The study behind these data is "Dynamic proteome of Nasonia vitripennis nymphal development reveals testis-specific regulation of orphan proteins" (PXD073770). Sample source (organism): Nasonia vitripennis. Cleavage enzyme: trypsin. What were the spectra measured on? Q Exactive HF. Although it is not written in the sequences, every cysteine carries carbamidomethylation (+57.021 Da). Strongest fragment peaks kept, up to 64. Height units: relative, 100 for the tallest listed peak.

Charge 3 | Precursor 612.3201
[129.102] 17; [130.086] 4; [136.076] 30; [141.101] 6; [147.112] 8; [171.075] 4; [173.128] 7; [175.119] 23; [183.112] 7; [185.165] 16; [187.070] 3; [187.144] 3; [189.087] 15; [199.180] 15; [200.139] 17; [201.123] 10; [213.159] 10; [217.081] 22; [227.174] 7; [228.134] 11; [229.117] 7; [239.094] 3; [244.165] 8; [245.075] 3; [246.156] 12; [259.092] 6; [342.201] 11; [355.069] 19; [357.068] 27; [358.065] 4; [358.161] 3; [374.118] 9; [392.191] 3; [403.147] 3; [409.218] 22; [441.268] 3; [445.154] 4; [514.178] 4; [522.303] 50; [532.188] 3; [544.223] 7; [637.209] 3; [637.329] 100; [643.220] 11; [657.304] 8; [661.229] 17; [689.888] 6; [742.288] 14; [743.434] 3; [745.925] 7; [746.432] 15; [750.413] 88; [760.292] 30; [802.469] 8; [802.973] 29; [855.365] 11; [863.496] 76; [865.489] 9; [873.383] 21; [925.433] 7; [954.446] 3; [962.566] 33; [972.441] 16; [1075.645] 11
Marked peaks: 175.119 = y1 +R; 246.156 = y2 +A; 409.218 = y3 +Y; 522.303 = y4 +L; 637.329 = y5 +D; 750.413 = y6 +L; 863.496 = y7 +I; 962.566 = y8 +V; 1075.645 = y9 +L; 217.081 = b2 +SE; 403.147 = b4 +AD; 532.188 = b5 +E; 661.229 = b6 +E; 760.292 = b7 +V; 873.383 = b8 +L; 392.191 = y3-NH3; 514.178 = b5-H2O; 643.220 = b6-H2O; 742.288 = b7-H2O; 855.365 = b8-H2O; 954.446 = b9-H2O; 189.087 = a2; 185.165 = internal VL-CO; 187.070 = internal AD; 199.180 = internal IL-CO; 201.123 = internal EV-CO; 213.159 = internal VL; 227.174 = internal IL; 229.117 = internal EV; 245.075 = internal DE; 259.092 = internal EE; 342.201 = internal EVL; 358.161 = internal EEV; 374.118 = internal DEE; 441.268 = internal EVLV; 445.154 = internal EADE; 136.076 = Imm-Y
Likeliest peptide: SEADEEVLVILDLYAR - 99%
Modified residues: none
Theoretical neutral mass: 1833.9360 Da
Bond coverage: 13 of 15
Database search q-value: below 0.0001
Protein match: Bifunctional glutamate/proline--tRNA ligase (A0A7M7QFY7)
Position in protein: 1367-1382
Residues whose order the peaks leave open: S1-E2, A3-D4